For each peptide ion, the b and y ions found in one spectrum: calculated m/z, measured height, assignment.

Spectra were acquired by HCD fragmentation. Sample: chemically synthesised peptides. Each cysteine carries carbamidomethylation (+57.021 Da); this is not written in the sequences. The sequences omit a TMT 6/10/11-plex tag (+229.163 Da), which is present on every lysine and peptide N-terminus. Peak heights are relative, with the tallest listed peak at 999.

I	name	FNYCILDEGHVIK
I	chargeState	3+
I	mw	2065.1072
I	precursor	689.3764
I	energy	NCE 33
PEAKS
363.247:230 = y4(2+)
376.276:460 = y1
377.239:50 = b1
391.758:70 = y5(2+)
456.279:70 = y6(2+)
489.360:999 = y2
491.282:130 = b2
513.793:40 = y7(2+)
570.335:30 = y8(2+)
588.428:629 = y3
654.345:150 = b3
725.487:90 = y4
739.850:200 = b10(2+)
782.509:110 = y5
789.385:60 = b11(2+)
814.376:290 = b4
845.927:30 = b12(2+)
911.551:40 = y6
927.460:260 = b5
1026.578:90 = y7
1040.544:100 = b6
1139.662:60 = y8
1155.571:250 = b7
1284.613:100 = b8
1341.635:240 = b9

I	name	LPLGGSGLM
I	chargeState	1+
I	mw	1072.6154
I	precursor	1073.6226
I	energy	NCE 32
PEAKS
263.142:20 = y2
343.254:999 = b1
440.307:120 = b2
464.217:10 = y5
521.239:80 = y6
553.391:290 = b3
610.413:170 = b4
634.323:40 = y7
667.434:150 = b5
731.376:939 = y8
754.466:160 = b6
811.488:240 = b7
924.572:260 = b8

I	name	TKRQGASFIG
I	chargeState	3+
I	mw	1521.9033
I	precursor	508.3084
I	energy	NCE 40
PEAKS
189.123:191 = y2
331.218:15 = b1
344.742:15 = b2(2+)
422.792:59 = b3(2+)
486.821:29 = b4(2+)
515.332:59 = b5(2+)
550.851:176 = b6(2+)
594.367:999 = b7(2+)
667.901:323 = b8(2+)

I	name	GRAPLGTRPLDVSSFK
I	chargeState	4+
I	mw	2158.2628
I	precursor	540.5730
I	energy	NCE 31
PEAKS
222.150:80 = b2(2+)
257.669:70 = b3(2+)
262.176:30 = y2(2+)
305.692:20 = y3(2+)
306.195:10 = b4(2+)
346.884:40 = b8(3+)
362.737:10 = b5(2+)
376.276:170 = y1
416.929:10 = b10(3+)
455.272:999 = b11(3+)
488.295:60 = b12(3+)
517.305:70 = b13(3+)
519.822:40 = b8(2+)
523.344:160 = y2
546.316:50 = b14(3+)
561.324:10 = y8(2+)
595.339:20 = b15(3+)
610.376:140 = y3
611.383:40 = b4
682.404:50 = b11(2+)
697.408:140 = y4
718.409:60 = y11(2+)
731.938:20 = b12(2+)
774.951:20 = y12(2+)
775.454:30 = b13(2+)
796.477:310 = y5
818.970:20 = b14(2+)
823.477:110 = y13(2+)
858.996:30 = y14(2+)
892.504:20 = b15(2+)
911.504:20 = y6
1121.640:10 = y8

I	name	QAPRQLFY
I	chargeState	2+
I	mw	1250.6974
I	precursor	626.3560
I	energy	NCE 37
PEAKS
182.081:282 = y1
329.150:271 = y2
341.714:489 = b4(2+)
358.229:608 = b1
405.743:271 = b5(2+)
429.266:999 = b2
462.285:261 = b6(2+)
526.319:54 = b3
535.819:326 = b7(2+)
682.420:141 = b4
726.393:33 = y5
810.478:43 = b5
823.446:510 = y6
894.483:619 = y7
923.562:76 = b6
1070.631:43 = b7

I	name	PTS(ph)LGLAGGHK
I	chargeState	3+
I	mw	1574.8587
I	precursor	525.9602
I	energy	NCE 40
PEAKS
257.171:500 = y2(2+)
285.682:170 = y3(2+)
314.192:290 = y4(2+)
349.711:220 = y5(2+)
376.276:999 = y1
406.253:40 = y6(2+)
428.271:50 = b2
434.764:20 = y7(2+)
513.335:180 = y2
570.356:140 = y3
627.378:440 = y4
698.415:240 = y5
765.375:200 = b5
868.520:20 = y7
878.459:50 = b6

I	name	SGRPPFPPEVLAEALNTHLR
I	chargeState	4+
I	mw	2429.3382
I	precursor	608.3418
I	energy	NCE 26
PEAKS
175.119:67 = y1
288.203:67 = y2
320.680:133 = y5(2+)
377.222:133 = y6(2+)
412.741:200 = y7(2+)
425.262:133 = y3
477.262:67 = y8(2+)
512.780:133 = y9(2+)
526.310:200 = y4
597.827:333 = b9(2+)
640.353:666 = y5
647.361:999 = b10(2+)
703.903:799 = b11(2+)
715.055:133 = b18(3+)
739.422:599 = b12(2+)
752.749:67 = b19(3+)
753.437:400 = y6
803.943:666 = b13(2+)
824.474:266 = y7
839.462:733 = b14(2+)
896.004:133 = b15(2+)
953.516:200 = y8
1024.553:133 = y9

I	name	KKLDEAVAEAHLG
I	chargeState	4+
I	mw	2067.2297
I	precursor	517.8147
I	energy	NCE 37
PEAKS
189.123:100 = y2
294.218:20 = b1(2+)
315.567:10 = b2(3+)
326.182:80 = y3
353.262:20 = b3(3+)
391.604:460 = b4(3+)
397.219:30 = y4
434.618:200 = b5(3+)
458.297:450 = b6(3+)
472.847:20 = b2(2+)
491.320:709 = b7(3+)
514.999:839 = b8(3+)
558.013:999 = b9(3+)
581.692:250 = b10(3+)
586.902:230 = b4(2+)
597.299:20 = y6
651.423:140 = b5(2+)
686.942:380 = b6(2+)
736.476:310 = b7(2+)
771.995:310 = b8(2+)
836.516:400 = b9(2+)
872.035:80 = b10(2+)

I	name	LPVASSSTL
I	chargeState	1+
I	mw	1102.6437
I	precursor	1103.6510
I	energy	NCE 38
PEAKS
233.150:40 = y2
343.254:999 = b1
440.307:200 = b2
539.375:240 = b3
610.413:170 = b4
697.445:80 = b5
761.404:40 = y8
784.477:40 = b6
871.509:30 = b7